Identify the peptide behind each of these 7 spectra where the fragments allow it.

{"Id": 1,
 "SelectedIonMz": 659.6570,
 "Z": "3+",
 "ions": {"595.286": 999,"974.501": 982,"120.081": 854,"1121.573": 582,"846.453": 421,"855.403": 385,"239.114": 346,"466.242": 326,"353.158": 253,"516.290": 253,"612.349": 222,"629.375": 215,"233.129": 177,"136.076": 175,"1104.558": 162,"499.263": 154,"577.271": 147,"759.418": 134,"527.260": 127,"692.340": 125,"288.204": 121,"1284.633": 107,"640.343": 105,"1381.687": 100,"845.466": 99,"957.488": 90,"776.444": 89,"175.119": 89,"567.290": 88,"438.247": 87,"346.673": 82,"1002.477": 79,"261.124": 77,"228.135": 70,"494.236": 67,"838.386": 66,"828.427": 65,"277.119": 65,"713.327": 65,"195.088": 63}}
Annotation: y(1) = 175.119 | y(3) = 466.242 | y(4) = 595.286 | b(7) = 759.418 | y(4)-H2O = 577.271 | immonium Y = 136.076
Best candidate: SLVVSWSPPAGDWEQYR (prob. 0.65) or another sequence or form (prob. 0.35)

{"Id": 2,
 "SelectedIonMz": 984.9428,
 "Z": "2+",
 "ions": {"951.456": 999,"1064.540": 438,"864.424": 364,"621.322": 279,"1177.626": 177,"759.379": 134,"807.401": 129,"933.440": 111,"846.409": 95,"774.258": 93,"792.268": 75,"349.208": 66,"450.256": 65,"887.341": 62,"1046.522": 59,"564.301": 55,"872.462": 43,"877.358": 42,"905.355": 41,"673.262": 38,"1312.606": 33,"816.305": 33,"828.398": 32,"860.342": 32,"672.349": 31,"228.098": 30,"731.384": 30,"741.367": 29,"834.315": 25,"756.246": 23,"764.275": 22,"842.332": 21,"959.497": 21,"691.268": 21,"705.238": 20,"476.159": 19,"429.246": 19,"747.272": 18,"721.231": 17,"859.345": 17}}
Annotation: y(9) = 959.497 | y(10) = 1046.522 | b(7) = 705.238 | b(9)-H2O = 905.355
Best candidate: GTDPC[+57.0215]SSAFSNTAWGVSPK (prob. 0.60) or another sequence or form (prob. 0.40)

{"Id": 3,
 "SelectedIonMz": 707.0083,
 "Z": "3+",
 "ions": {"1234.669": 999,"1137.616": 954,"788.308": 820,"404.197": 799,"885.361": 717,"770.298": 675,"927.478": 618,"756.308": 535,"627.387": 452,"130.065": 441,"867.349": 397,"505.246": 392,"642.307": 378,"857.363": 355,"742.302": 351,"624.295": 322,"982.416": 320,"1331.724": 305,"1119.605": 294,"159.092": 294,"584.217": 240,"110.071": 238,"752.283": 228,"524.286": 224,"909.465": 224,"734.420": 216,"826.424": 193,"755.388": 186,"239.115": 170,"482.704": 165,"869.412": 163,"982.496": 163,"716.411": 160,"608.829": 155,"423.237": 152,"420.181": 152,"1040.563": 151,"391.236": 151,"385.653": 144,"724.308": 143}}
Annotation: y(3) = 404.197 | y(4) = 505.246 | y(5) = 642.307 | y(6) = 755.388 | y(7) = 826.424 | y(8) = 927.478 | y(9) = 1040.563 | y(10) = 1137.616 | y(11) = 1234.669 | y(12) = 1331.724 | b(6) = 788.308 | b(7) = 885.361 | b(8) = 982.416 | y(5)-H2O = 624.295 | y(8)-H2O = 909.465 | y(10)-H2O = 1119.605 | y(11)-H2O++ = 608.829 | b(5)-H2O = 584.217 | b(6)-CH4SO = 724.308 | b(6)-H2O = 770.298 | b(6)-H2O++ = 385.653 | b(7)-H2O = 867.349 | b(8)-H2O++ = 482.704 | a(7) = 857.363 | internal TH = 239.115 | internal TAIH = 423.237 | immonium H = 110.071 | immonium W = 159.092
Best candidate: EM[+15.9949]THSWPPPLTAIHTPC[+57.0215]K (prob. 0.98)

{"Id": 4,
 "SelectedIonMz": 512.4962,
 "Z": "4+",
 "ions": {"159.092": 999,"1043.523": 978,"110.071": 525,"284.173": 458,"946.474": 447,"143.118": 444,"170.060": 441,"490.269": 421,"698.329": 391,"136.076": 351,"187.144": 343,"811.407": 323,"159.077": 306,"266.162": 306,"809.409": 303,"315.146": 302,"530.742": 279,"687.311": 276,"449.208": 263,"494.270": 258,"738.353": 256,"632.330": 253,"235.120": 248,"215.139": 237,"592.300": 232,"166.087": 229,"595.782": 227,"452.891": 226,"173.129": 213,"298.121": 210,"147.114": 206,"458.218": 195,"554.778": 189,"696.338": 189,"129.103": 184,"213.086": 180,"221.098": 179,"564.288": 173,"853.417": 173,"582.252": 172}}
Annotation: y(1) = 147.114 | y(2) = 284.173 | y(5) = 696.338 | y(6) = 809.409 | y(7) = 946.474 | y(8) = 1043.523 | y(9)++ = 595.782 | y(12)++ = 738.353 | b(2) = 315.146 | b(6) = 687.311 | y(1)-H2O = 129.103 | y(2)-H2O = 266.162 | y(5)-CH4SO = 632.330 | b(2)-NH3 = 298.121 | internal PH = 235.120 | immonium H = 110.071 | immonium W = 159.092
Best candidate: WQGSLDAVM[+15.9949]PHLM[+15.9949]HQHK (prob. 0.98)

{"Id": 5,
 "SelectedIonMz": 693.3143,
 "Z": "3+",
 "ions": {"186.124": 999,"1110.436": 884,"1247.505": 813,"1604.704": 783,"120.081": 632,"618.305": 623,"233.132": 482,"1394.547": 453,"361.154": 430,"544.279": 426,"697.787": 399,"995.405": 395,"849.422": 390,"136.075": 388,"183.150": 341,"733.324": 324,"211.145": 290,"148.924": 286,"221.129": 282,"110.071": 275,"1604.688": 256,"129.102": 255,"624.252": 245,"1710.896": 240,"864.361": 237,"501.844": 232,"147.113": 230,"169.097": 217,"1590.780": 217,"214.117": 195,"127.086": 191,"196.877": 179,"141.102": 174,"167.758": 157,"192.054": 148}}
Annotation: y(4) = 618.305 | y(5) = 733.324 | y(6) = 864.361 | y(7) = 995.405 | y(8) = 1110.436 | y(9) = 1247.505 | y(9)++ = 624.252 | y(10) = 1394.547 | y(10)++ = 697.787 | y(12) = 1604.704 | b(2) = 214.117 | b(3) = 361.154 | a(2) = 186.124 | internal IP-CO = 183.150 | internal IP = 211.145 | immonium H = 110.071 | immonium F = 120.081
Best candidate: NVM[+15.9949]IPIFHDMMDWEQR (prob. 0.99)

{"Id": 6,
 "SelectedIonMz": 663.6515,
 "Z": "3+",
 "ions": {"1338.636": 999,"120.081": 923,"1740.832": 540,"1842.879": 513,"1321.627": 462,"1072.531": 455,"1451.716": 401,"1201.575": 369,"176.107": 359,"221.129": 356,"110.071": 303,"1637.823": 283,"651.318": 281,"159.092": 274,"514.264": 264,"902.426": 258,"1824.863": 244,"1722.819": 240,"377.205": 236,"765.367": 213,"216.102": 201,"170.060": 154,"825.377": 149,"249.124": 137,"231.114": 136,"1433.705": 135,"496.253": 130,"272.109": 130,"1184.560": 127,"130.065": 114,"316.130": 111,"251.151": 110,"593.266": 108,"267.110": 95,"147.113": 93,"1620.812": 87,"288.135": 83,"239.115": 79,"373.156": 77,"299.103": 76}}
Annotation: y(5) = 651.318 | b(13) = 1338.636 | y(17)-NH3 = 1824.863 | b(13)-NH3 = 1321.627 | immonium H = 110.071 | immonium F = 120.081
Best candidate: M[+15.9949]GNRHAKASSPQGFDVDR (prob. 0.60) or another sequence or form (prob. 0.40)

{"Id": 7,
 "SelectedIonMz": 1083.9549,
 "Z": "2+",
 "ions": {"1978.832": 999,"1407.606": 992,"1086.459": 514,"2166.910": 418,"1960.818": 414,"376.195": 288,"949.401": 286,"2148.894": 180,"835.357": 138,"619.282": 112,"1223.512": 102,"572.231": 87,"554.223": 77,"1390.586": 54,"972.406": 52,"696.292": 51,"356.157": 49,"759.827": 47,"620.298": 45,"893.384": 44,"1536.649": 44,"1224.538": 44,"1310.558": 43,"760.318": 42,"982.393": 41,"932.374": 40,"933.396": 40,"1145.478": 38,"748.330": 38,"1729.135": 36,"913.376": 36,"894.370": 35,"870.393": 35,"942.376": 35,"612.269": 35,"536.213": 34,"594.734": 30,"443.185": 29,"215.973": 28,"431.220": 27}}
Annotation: y(3) = 376.195 | y(6) = 619.282 | y(7) = 748.330 | y(8) = 835.357 | y(9) = 949.401 | y(10) = 1086.459 | y(11) = 1223.512 | y(11)++ = 612.269 | y(12) = 1310.558 | y(13) = 1407.606 | y(14) = 1536.649 | y(19) = 1978.832 | b(8) = 760.318 | y(9)-NH3 = 932.374 | y(13)-NH3 = 1390.586 | y(14)-H2O++ = 759.827 | y(19)-H2O = 1960.818 | parent = 2166.910 | internal PGSN = 356.157 | internal PGSNSE = 572.231
Best candidate: STPGSNSEPSHHNSEGADNSR (prob. 0.99)

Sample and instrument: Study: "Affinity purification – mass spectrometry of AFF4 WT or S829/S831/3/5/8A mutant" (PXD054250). Sample: Homo sapiens. Digestion enzyme: trypsin. These spectra were measured on Orbitrap Fusion Lumos. Fragment peaks have been charge-reduced to 1+ wherever their charge could be determined.